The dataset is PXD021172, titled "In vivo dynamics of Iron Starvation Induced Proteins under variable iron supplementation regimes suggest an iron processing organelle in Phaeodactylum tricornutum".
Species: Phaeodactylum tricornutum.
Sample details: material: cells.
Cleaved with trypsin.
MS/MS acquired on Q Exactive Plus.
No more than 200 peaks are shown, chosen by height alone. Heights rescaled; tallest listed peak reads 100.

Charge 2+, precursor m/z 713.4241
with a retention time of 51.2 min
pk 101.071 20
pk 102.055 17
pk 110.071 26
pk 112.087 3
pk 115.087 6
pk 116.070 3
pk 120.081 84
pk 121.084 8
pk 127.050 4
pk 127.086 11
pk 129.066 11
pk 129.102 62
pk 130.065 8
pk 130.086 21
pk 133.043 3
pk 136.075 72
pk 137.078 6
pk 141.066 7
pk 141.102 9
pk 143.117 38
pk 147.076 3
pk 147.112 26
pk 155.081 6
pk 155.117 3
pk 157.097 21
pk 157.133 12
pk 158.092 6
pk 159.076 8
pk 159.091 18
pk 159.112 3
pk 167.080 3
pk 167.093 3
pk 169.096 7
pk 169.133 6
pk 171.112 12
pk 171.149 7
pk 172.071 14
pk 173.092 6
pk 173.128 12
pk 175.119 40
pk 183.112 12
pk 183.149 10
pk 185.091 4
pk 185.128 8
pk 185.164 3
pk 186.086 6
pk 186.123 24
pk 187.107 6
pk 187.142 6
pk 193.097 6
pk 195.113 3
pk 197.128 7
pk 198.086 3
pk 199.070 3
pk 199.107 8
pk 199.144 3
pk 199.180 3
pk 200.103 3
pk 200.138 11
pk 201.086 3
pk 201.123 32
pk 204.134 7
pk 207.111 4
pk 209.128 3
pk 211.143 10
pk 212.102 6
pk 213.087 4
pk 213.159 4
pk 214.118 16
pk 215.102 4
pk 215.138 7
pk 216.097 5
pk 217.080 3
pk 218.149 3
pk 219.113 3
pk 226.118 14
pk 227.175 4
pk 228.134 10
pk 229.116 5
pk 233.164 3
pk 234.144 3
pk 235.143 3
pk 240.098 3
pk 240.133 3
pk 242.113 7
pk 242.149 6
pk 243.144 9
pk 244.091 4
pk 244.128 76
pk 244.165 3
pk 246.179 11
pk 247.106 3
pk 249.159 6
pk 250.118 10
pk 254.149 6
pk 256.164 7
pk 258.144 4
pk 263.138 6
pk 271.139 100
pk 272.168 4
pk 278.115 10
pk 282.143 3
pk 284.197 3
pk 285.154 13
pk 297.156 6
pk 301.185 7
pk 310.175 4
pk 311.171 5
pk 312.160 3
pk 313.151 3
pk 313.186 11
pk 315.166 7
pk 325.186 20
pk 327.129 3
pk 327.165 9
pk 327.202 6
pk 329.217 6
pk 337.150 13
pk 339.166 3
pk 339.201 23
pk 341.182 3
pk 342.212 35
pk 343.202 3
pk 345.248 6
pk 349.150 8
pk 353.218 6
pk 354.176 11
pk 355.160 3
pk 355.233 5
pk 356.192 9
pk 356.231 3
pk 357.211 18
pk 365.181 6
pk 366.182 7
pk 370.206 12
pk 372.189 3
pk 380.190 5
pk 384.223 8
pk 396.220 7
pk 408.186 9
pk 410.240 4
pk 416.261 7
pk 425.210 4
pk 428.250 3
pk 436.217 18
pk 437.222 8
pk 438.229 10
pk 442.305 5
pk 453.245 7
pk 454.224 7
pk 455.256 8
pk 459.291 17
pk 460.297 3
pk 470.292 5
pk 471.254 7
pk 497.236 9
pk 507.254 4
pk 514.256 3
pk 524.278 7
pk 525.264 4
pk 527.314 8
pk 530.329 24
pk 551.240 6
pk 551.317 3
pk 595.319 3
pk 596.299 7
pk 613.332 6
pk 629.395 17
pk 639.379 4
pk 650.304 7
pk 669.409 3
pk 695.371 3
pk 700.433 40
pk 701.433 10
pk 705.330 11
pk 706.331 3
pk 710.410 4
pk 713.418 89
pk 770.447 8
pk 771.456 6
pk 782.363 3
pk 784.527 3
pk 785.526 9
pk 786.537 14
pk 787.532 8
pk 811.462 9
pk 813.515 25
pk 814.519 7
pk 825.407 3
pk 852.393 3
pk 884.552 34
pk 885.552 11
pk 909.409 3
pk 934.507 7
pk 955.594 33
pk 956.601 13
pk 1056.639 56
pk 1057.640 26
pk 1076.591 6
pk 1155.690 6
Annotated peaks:
* 147.112 = y1+
* 246.179 = y2+
* 345.248 = y3+
* 459.291 = y4+
* 530.329 = y5+
* 629.395 = y6+
* 700.433 = y7+
* 813.515 = y8+
* 884.552 = y9+
* 955.594 = y10+
* 1056.639 = y11+
* 157.097 = b2+
* 271.139 = b3+
* 370.206 = b4+
* 471.254 = b5+
* 613.332 = b7+
* 130.086 = y1-NH3+
* 453.245 = b5-H2O+
* 454.224 = b5-NH3+
* 524.278 = b6-H2O+
* 525.264 = b6-NH3+
* 595.319 = b7-H2O+
* 596.299 = b7-NH3+
* 129.102 = a2+
* 243.144 = a3+
* 342.212 = a4+
* 713.418 = p++
* 226.118 = int. TAA-H2O
* 242.149 = int. AVA
* 244.128 = int. TAA
* 256.164 = int. AAI
* 284.197 = int. IAV
* 285.154 = int. VAN
* 297.156 = int. NVT-H2O
* 313.186 = int. NVV
* 315.166 = int. NVT
* 327.202 = int. AAIA
* 355.233 = int. AIAV
* 356.192 = int. AVAN
* 357.211 = int. TAAI
* 372.189 = int. GNVT
* 384.223 = int. VANV
* 460.297 = y4+ M+1
* 701.433 = y7+ M+1
* 814.519 = y8+ M+1
* 885.552 = y9+ M+1
* 956.601 = y10+ M+1
* 1057.640 = y11+ M+1
Putative peptide: VGNVTAAIAVANVVK, 0.99
Precursor error: -1.0 ppm
Bond coverage: 13 of 14
Precursor neutral mass: 1424.834 Da
Residues the ladder does not order: V1-G2